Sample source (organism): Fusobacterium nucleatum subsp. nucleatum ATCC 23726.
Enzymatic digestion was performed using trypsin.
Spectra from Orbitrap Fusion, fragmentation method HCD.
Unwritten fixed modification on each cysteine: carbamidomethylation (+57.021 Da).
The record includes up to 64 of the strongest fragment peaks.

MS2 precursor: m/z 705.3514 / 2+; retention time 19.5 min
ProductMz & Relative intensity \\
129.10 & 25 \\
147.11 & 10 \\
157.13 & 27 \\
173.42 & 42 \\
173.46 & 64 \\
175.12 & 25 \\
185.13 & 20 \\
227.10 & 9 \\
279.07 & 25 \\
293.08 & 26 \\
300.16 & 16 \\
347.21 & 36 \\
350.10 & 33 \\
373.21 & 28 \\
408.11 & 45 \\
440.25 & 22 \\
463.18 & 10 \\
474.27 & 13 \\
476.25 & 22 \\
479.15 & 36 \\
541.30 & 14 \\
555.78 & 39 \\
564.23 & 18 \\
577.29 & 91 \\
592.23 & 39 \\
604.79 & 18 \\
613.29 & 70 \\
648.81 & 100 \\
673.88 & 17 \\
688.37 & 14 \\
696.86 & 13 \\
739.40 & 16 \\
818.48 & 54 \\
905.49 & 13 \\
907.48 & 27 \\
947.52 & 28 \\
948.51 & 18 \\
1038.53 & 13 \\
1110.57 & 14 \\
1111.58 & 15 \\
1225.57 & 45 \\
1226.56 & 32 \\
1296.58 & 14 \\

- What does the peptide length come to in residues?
  12 residues long.

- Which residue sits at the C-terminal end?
  It is arginine (R).

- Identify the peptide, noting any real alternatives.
  IADM[Dioxidation]EIKTETAR (good, 90%)

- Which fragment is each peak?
  157.13: a2, 175.12: y1, 185.13: b2, 279.07: DM[Dioxidation] internal, 293.08: M[Dioxidation]E internal, 300.16: b3, 347.21: y3, 350.10: ADM[Dioxidation] internal, 408.11: DM[Dioxidation]E internal, 463.18: b4, 476.25: y4, 479.15: ADM[Dioxidation]E internal, 555.78: y9++, 564.23: a5, 577.29: y5, 592.23: b5, 613.29: y10++, 648.81: y11++, 688.37: y6-NH3, 818.48: y7, 947.52: y8, 1225.57: y10

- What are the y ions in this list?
  y1, y3, y4, y5, y7, y8, y9, y10 and y11.

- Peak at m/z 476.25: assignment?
  Assignment for m/z 476.25: y4, i.e. the last 4 residues (ETAR), charge 1+.

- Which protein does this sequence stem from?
  Acyl-CoA dehydrogenase, C-terminal domain protein (acdA, D5REL3), residues 283 to 294.